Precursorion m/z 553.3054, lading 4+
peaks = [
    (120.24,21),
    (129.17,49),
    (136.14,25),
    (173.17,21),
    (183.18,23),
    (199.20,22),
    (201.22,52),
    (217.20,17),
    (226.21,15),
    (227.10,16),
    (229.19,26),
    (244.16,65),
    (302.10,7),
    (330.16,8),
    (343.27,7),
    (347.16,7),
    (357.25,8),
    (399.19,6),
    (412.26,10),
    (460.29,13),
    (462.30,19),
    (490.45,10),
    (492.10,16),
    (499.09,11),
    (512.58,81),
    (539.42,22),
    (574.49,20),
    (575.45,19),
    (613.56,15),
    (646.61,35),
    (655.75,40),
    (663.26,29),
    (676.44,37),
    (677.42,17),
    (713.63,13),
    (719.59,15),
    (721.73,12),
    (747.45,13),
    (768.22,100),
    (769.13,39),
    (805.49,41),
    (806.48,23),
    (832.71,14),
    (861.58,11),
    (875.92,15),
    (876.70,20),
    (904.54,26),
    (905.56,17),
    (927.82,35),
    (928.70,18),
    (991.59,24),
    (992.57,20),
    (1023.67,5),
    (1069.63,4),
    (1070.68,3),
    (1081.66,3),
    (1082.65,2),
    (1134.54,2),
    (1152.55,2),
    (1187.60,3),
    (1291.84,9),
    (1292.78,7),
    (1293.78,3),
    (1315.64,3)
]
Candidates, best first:
  LDQCSEPLVRPSAFKPVVPK | 99%
Modifications: none
Chemical formula: C100H164N26O28S
Theoretical neutral mass: 2209.1929 Da
Bond coverage: 11 of 19
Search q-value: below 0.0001
Species: Mus musculus
Order taken from the database: L1-D2, L8-V9, P11-K15, P16-V17, P19-K20
Assignments:
244.16 y_2
343.27 y_3
539.42 y_5
1069.63 y_10
613.56 y_11++
719.59 y_13++
768.22 y_14++
512.58 y_14+++
832.71 y_15++
927.82 y_17++
991.59 y_18++
229.19 b_2
357.25 b_3
460.29 b_4
676.44 b_6
129.17 y_1-H2O
226.21 y_2-H2O
227.10 y_2-NH3
1023.67 b_19-H2O++
201.22 a_2
663.26 y_12++ or b_12++
875.92 y_16++ or b_16-H2O++
120.24 imm(F)
677.42 b_6 iso1
1070.68 y_10 iso1

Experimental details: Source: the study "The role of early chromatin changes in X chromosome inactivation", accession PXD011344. Source species: Mus musculus. Recorded for this sample: strain: TX1072 female embryonic stem cell line or derived clone; material: embryonic stem cell nuclear extract; extract: anti-FLAG immunoprecipitation, on-bead digest. Cleaved with trypsin. For these measurements the instrument was Orbitrap Fusion and fragmentation was done by HCD. MS2 resolution: low (0.5 m/z tolerance).